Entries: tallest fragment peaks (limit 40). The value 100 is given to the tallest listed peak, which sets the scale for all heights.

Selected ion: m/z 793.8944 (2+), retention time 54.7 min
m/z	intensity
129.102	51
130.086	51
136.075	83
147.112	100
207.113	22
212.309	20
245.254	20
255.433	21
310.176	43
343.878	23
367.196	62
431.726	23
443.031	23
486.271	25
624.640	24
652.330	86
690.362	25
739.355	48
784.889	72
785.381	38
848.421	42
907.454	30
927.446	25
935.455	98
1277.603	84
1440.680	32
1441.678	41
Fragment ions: [(147.112, "y1"), (935.455, "b9"), (652.330, "y6"), (1277.603, "b13"), (136.075, "imm Y"), (784.889, "precursor-18^2"), (367.196, "y3"), (129.102, "y1-18"), (130.086, "y1-17"), (739.355, "y7"), (310.176, "y2"), (848.421, "b8"), (1441.678, "b14+i"), (785.381, "precursor-17^2"), (1440.680, "b14"), (690.362, "b6"), (207.113, "a2")]
Plausible peptides:
* YAGREISASPSTGYK	good
PTMs: none
Elemental formula: C69H107N19O24
Theoretical neutral mass: 1585.7736 Da
Precursor error: +0.4 ppm

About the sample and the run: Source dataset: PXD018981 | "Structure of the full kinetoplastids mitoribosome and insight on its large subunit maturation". The study's record names Leishmania tarentolae and Trypanosoma cruzi cruzi. Cleavage enzyme: trypsin. Acquisition was done on Q Exactive.